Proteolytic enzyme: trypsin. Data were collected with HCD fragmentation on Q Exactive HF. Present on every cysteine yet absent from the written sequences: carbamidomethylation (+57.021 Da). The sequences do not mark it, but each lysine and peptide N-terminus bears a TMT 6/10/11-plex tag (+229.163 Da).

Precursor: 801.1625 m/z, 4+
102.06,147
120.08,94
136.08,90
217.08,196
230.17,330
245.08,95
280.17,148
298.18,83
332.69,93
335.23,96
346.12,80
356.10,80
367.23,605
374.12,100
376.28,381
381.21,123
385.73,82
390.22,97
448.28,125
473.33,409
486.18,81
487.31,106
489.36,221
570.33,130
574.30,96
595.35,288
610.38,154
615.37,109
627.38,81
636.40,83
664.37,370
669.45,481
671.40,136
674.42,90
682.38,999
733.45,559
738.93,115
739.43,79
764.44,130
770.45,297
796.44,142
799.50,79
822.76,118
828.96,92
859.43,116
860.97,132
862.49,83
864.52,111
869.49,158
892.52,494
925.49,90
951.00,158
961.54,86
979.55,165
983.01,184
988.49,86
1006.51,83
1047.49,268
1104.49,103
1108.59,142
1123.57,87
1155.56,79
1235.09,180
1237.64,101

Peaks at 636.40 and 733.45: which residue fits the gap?
gap=97.05; residue=proline (P); residue mass=97.05

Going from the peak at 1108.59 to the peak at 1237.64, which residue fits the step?
The gap comes to 129.05. The residue that fits is glutamate (E), residue mass 129.04.

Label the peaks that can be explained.
ion	m/z
y1 +K	376.28
y2 +L	489.36
y3 +M(+15.99)	636.40
y4 +P	733.45
y4²⁺	367.23
y5 +E	862.49
y6²⁺ +K	610.38
y7²⁺ +Q	674.42
y8²⁺ +E	738.93
y9²⁺ +D	796.44
y10²⁺ +E	860.97
y11²⁺ +E	925.49
y12²⁺ +D	983.01
y15²⁺ +SEE	1155.56
b2 +FA	448.28
b3 +F	595.35
b4 +S	682.38
b6 +PL	892.52
b7 +S	979.55
b8 +E	1108.59
b9 +E	1237.64
b17²⁺	1235.09
y4-CH4SO	669.45
y4-CH4SO²⁺	335.23
y9-CH4SO²⁺	764.44
y10-CH4SO²⁺	828.96
y12-CH4SO²⁺	951.00
y15-CH4SO²⁺	1123.57
b4-H2O	664.37
b7-H2O	961.54
a6	864.52
internal-SE	217.08
internal-ED	245.08
internal-SPL-H2O	280.17
internal-SPL	298.18
internal-SEE	346.12
internal-EED	374.12
internal-KE	487.31
internal-EQK	615.37
imm. E	102.06
imm. F	120.08
tag ion	230.17

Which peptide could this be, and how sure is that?
1. FAFSPLSEEDEEDEQKEPM(+15.99)LK	99%

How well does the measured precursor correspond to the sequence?
Calculated m/z 801.1584 implies an error of +5.2 ppm.

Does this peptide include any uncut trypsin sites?
Missed cleavages: 1; C-terminal to K16.

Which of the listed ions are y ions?
y1, y2, y3, y4, y5, y6, y7, y8, y9, y10, y11, y12 and y15.